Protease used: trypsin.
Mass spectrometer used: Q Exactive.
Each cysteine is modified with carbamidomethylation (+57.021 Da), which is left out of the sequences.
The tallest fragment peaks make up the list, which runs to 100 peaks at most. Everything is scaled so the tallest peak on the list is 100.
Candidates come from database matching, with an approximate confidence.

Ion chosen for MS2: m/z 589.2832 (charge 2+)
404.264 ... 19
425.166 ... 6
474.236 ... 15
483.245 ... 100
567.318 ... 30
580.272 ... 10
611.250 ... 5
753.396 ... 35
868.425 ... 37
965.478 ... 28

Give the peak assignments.
425.166: b4
474.236: y7-H2O^2+
483.245: y7^2+
567.318: y4
580.272: parent-H2O^2+
611.250: b5
753.396: y5
868.425: y6
965.478: y7

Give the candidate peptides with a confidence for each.
1. (pyro)-QTPDWYKEK (99%)

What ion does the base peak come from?
m/z 483.245 = y7^2+; the last 7 residues (PDWYKEK), charge 2+.